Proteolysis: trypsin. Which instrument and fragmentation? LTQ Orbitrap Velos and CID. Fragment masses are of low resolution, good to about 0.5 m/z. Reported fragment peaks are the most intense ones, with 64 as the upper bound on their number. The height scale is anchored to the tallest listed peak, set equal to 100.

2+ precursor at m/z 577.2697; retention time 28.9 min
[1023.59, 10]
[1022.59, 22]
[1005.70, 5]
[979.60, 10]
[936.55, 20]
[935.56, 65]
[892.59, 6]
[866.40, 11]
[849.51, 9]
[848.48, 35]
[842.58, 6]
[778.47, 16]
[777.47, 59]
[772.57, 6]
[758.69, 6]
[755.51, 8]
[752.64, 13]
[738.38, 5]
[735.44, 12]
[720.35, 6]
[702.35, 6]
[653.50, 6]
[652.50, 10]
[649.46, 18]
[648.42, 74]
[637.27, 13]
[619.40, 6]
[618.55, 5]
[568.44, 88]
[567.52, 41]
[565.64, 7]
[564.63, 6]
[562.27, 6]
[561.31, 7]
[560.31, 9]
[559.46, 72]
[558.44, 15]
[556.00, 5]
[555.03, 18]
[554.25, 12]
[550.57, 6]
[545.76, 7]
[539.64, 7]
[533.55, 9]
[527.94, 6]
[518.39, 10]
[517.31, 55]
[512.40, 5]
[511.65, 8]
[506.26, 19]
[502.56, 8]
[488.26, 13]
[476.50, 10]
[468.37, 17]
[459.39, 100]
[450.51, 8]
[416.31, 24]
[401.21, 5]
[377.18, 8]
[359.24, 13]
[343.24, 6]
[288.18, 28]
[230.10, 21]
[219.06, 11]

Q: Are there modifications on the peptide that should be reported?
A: No.

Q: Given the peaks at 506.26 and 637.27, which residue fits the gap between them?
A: Between the peaks lies a gap of 131.01, matching methionine (M), for which the residue mass is 131.04.

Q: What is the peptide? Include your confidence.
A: MSSAEMTQLR, probability 99%

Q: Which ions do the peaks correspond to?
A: 219.06 [b2]; 288.18 [b3-H2O or y2]; 359.24 [b4-H2O]; 377.18 [b4]; 416.31 [y3]; 459.39 [y8-H2O 2+]; 468.37 [y8 2+]; 488.26 [b5-H2O]; 506.26 [b5]; 517.31 [y4]; 518.39 [y4 isotope]; 568.44 [p-H2O 2+]; 619.40 [b6-H2O]; 637.27 [b6]; 648.42 [y5]; 649.46 [y5 isotope]; 720.35 [b7-H2O]; 738.38 [b7]; 777.47 [y6]; 778.47 [y6 isotope]; 848.48 [y7]; 849.51 [y7 isotope]; 866.40 [b8]; 935.56 [y8]; 936.55 [y8 isotope]; 979.60 [b9]; 1022.59 [y9]; 1023.59 [y9 isotope]

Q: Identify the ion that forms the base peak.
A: The m/z 459.39 peak is y8-H2O 2+, meaning the last 8 residues (SAEMTQLR), charge 2+ after loss of water.